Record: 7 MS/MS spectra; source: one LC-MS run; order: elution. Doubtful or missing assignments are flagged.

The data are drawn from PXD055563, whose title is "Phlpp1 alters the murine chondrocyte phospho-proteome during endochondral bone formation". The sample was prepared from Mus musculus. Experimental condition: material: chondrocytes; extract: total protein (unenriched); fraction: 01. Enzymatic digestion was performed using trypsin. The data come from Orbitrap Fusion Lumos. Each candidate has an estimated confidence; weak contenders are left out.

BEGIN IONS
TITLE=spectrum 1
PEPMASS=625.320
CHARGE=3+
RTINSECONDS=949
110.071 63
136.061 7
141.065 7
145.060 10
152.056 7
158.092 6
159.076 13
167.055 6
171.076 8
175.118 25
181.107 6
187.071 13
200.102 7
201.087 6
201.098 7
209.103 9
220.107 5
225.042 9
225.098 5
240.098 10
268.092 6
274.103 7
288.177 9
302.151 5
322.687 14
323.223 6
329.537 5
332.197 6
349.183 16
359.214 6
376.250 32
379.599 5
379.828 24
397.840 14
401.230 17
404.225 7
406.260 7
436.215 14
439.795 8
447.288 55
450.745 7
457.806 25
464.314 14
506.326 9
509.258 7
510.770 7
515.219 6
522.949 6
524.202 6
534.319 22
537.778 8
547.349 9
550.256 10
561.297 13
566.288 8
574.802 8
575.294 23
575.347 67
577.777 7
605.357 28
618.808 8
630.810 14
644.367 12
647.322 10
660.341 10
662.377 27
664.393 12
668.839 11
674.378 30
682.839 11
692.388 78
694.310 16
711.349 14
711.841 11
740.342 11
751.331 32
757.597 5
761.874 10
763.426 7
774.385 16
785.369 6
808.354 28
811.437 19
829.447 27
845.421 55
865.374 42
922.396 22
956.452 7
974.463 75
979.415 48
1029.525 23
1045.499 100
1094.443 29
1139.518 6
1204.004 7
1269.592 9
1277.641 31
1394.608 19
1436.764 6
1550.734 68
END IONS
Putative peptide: [+304.2071]-TQASHAEANQQQTR (confidence 99%)
Matched peaks: {"y1": 175.118, "y3": 404.225, "y5": 660.341, "y6": 774.385, "y7": 845.421, "y8": 974.463, "y9": 1045.499, "y11": 1269.592, "b1": 406.260, "b2": 534.319, "b3": 605.357, "b4": 692.388, "b5": 829.447, "b6^2+": 450.745, "b7": 1029.525, "y1-NH3": 158.092, "y8-H2O": 956.452, "b4-H2O": 674.378, "b5-H2O": 811.437, "a2": 506.326, "a4": 664.393, "Imm-H": 110.071}

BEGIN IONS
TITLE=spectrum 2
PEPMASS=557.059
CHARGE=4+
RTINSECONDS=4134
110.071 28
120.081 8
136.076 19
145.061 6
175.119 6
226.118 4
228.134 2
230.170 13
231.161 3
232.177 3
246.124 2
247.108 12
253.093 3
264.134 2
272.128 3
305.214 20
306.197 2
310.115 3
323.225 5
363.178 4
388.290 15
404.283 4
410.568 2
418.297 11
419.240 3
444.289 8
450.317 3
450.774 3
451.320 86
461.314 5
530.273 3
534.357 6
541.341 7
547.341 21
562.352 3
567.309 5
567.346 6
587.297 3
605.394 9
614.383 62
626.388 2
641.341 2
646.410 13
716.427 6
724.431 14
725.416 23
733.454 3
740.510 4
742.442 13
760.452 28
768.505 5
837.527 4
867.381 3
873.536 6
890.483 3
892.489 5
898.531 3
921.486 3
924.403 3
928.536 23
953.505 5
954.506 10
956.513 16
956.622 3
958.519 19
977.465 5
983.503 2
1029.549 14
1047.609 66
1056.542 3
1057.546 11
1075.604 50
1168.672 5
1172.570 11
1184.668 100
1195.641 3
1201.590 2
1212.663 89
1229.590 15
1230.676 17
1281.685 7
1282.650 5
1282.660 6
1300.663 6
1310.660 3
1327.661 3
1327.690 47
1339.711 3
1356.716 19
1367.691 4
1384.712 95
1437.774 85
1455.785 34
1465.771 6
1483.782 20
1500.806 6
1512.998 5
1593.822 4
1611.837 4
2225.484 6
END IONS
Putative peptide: [+304.2071]-RPPLC[+57.0215]FHN[+0.9840]GVQYK[+304.2071] (confidence 98%)
Matched peaks: {"y1": 451.320, "y2": 614.383, "y3": 742.442, "y5": 898.531, "b1": 461.314, "b1^2+": 231.161, "b4": 768.505, "b5": 928.536, "b6": 1075.604, "b7": 1212.663, "b8": 1327.690, "b9": 1384.712, "b10": 1483.782, "b11": 1611.837, "y3-H2O": 724.431, "y3-NH3": 725.416, "b2-NH3": 541.341, "b7-NH3": 1195.641, "b8-NH3": 1310.660, "b9-NH3": 1367.691, "b10-H2O": 1465.771, "b11-H2O": 1593.822, "a4": 740.510, "a6": 1047.609, "a7": 1184.668, "a9": 1356.716, "a10": 1455.785, "int(VQ)": 228.134, "int(HN[+0.9840])": 253.093, "int(HN[+0.9840]G)": 310.115, "Imm-H": 110.071, "Imm-F": 120.081, "Imm-Y": 136.076, "cleaved tag": 305.214}

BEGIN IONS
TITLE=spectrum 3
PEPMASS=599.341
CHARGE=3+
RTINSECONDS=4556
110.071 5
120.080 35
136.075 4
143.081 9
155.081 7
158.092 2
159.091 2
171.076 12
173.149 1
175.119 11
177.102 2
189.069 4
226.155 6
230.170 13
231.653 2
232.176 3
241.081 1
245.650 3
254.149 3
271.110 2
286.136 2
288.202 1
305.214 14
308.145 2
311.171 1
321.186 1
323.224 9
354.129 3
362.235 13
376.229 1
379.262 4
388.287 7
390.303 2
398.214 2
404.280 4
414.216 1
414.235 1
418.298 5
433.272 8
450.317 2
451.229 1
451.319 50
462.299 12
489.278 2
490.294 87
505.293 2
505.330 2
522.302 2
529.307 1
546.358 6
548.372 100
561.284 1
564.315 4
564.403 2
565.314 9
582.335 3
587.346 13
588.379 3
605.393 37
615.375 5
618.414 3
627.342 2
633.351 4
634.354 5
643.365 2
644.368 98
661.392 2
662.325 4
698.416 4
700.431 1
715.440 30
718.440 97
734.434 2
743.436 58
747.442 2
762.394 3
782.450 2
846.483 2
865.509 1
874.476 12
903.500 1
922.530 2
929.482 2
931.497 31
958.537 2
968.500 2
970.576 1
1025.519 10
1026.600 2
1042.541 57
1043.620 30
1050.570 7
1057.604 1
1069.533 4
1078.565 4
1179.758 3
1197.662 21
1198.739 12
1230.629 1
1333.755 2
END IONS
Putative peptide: [+304.2071]-GQPGVMGFP[+15.9949]GPK[+304.2071] (confidence 90%)
Matched peaks: {"y1": 451.319, "y2": 548.372, "y3": 605.393, "y4": 718.440, "y5": 865.509, "y6": 922.530, "b1": 362.235, "b2": 490.294, "b3": 587.346, "b4": 644.368, "b5": 743.436, "b6": 874.476, "b7": 931.497, "b8": 1078.565, "y4-H2O": 700.431, "b4-NH3": 627.342, "b10-H2O": 1230.629, "a2": 462.299, "a5": 715.440, "a6": 846.483, "a7": 903.500, "a8": 1050.570, "int(P[+15.9949]G-CO)": 143.081, "int(PG)": 155.081, "int(P[+15.9949]G)": 171.076, "int(MG)": 189.069, "int(PGV)": 254.149, "Imm-F": 120.080, "cleaved tag": 305.214}

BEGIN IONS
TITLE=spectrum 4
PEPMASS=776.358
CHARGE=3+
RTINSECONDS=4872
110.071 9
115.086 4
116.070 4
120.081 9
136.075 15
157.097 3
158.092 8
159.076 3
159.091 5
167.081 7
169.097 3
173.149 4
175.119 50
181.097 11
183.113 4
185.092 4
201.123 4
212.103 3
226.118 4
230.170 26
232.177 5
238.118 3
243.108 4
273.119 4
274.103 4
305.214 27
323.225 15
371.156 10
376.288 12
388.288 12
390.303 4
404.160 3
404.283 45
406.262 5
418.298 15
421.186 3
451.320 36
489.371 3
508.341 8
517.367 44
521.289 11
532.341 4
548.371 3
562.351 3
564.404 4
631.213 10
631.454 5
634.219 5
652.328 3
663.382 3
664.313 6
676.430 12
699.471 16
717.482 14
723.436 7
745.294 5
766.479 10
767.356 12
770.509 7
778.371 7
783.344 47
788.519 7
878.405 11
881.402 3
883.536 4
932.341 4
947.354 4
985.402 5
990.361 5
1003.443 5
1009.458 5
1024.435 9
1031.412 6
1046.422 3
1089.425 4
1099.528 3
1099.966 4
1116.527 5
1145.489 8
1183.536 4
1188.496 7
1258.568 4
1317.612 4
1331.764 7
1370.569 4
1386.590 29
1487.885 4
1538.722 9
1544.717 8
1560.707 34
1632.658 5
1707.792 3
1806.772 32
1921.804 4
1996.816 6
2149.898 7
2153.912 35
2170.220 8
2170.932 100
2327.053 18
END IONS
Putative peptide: unknown

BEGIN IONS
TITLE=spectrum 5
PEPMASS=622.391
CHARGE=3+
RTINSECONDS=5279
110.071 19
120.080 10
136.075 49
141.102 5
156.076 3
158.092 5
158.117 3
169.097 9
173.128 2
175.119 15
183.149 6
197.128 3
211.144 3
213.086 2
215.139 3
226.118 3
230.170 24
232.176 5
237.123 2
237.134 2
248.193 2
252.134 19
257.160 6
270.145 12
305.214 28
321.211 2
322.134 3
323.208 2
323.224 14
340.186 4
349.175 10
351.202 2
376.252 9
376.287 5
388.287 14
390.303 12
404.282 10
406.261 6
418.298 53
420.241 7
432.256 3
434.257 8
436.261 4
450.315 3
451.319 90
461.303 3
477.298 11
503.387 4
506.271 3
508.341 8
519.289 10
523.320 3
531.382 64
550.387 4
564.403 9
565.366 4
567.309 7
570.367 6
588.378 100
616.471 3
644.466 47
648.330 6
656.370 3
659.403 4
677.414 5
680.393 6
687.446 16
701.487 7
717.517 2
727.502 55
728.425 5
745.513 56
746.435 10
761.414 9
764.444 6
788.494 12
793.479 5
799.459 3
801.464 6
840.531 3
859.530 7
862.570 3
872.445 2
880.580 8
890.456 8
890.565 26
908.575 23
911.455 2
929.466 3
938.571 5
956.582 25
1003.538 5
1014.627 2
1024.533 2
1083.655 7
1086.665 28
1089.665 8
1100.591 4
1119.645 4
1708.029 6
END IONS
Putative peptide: [+304.2071]-LIITYPATVHK[+304.2071] isolated at M+1 (confidence 99%)
Matched peaks: {"y1": 451.319, "y2": 588.378, "y3": 687.446, "y4": 788.494, "y5": 859.530, "y6": 956.582, "y7": 1119.645, "b1": 418.298, "b2": 531.382, "b3": 644.466, "b4": 745.513, "b5": 908.575, "y2-H2O": 570.367, "y6-H2O": 938.571, "b4-H2O": 727.502, "b5-H2O": 890.565, "a1": 390.303, "a2": 503.387, "a3": 616.471, "a4": 717.517, "a5": 880.580, "int(PA-CO)": 141.102, "int(PA)": 169.097, "int(IT-H2O)": 197.128, "int(IT)": 215.139, "int(VH)": 237.134, "int(PAT-H2O)": 252.134, "int(PAT)": 270.145, "int(PATVH)": 506.271, "Imm-H": 110.071, "Imm-Y": 136.075, "cleaved tag": 305.214}

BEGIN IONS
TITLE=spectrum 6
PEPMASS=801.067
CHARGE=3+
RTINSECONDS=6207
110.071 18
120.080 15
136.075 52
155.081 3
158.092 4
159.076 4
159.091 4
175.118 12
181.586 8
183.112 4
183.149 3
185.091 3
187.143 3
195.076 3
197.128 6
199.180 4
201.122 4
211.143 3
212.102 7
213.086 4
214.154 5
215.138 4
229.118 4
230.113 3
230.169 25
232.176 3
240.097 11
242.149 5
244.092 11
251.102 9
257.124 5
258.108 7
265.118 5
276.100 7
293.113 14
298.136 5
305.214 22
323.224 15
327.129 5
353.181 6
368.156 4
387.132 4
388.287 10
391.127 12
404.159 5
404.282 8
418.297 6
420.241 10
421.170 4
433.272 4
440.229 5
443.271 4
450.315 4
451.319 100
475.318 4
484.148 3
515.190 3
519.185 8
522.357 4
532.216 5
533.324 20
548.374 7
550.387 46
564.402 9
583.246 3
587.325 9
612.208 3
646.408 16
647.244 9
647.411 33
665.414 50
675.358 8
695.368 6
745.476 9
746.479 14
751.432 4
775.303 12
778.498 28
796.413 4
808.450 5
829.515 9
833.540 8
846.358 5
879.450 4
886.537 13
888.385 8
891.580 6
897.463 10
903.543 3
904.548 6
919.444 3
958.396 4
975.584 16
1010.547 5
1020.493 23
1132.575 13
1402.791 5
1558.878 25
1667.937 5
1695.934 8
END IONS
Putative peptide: DQM[+15.9949]QQQLSDYEQLLDVK[+304.2071] (confidence 99%)
Matched peaks: {"y1": 451.319, "y2": 550.387, "y3": 665.414, "y4": 778.498, "y5": 891.580, "b2": 244.092, "b3": 391.127, "b4": 519.185, "b5": 647.244, "b6": 775.303, "b7": 888.385, "b3-CH4SO": 327.129, "b5-CH4SO": 583.246, "b8-NH3": 958.396, "int(QM[+15.9949]Q)": 404.159, "int(YEQ)": 421.170, "int(QM[+15.9949]QQ)": 532.216, "Imm-Y": 136.075, "cleaved tag": 305.214}

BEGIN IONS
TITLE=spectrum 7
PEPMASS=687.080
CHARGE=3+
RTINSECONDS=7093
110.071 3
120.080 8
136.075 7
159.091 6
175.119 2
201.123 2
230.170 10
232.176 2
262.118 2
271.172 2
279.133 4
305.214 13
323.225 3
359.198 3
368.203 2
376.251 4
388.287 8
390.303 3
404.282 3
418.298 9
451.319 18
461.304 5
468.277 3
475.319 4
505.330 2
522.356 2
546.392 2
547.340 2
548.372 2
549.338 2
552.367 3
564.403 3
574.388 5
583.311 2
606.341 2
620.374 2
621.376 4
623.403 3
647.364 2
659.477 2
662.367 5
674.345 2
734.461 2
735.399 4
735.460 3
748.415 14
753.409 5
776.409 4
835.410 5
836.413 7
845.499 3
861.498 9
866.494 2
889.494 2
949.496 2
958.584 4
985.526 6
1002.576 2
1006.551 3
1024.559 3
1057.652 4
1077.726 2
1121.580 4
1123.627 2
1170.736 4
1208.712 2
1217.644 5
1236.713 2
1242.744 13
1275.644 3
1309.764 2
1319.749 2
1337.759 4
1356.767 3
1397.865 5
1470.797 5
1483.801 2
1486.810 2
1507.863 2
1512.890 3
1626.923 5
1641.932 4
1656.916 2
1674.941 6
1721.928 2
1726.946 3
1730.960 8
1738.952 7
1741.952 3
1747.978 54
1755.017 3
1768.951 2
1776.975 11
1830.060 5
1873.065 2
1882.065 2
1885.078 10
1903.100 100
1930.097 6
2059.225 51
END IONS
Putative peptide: no peptide assigned